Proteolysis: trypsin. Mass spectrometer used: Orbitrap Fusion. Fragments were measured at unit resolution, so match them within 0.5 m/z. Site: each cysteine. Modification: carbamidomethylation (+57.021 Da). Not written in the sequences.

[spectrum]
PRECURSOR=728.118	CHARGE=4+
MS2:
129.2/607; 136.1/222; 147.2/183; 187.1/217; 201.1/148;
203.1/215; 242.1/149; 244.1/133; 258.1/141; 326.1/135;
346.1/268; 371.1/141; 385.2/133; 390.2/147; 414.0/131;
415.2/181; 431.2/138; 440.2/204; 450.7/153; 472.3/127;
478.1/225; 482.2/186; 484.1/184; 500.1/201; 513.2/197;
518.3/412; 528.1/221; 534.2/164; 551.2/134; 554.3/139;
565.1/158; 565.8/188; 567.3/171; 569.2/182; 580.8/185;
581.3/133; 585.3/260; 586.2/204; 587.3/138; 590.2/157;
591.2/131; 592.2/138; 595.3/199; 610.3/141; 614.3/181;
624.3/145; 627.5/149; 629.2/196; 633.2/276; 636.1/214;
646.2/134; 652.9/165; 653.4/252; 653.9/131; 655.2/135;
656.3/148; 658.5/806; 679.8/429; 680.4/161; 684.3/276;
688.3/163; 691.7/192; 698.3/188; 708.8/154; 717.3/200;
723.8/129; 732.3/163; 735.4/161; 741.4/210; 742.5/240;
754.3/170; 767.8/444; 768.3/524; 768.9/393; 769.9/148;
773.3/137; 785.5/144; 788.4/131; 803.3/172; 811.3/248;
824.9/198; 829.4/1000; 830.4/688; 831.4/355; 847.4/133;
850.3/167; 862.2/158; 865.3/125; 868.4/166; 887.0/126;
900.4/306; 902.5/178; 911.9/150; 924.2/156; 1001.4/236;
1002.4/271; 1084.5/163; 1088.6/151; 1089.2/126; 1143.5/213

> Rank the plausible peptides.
{"IKIETLSTDSSSLTEDSTTAPVDKNEK": "99%"}

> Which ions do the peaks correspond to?
147.2 = y_1+; 390.2 = y_3+; 518.3 = y_4+; 633.2 = y_5+; 732.3 = y_6+; 829.4 = y_7+; 900.4 = y_8+; 717.3 = y_13++; 767.8 = y_14++; 242.1 = b_2+; 585.3 = b_5+; 698.3 = b_6+; 785.5 = b_7+; 1088.6 = b_10+; 688.3 = b_13++; 258.1 = y_2-H2O+; 1084.5 = y_10-H2O+; 567.3 = b_5-H2O+; 680.4 = b_6-H2O+; 679.8 = b_13-H2O++ or b_13-NH3++; 868.4 = b_8-H2O+ or y_16++; 1001.4 = y_9+ or b_9+; 830.4 = y_7+ 13C

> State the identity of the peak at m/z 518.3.
Assignment for m/z 518.3: y_4+, i.e. the last 4 residues (KNEK), charge 1+.

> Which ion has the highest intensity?
The ion observed at m/z 829.4 is y_7+. It represents the last 7 residues (PVDKNEK), charge 1+.

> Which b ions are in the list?
b2, b5, b6, b7, b10 and b13.

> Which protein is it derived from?
DUF3086 domain-containing protein (Tery_3051, Q10ZX5), residues 40 to 66.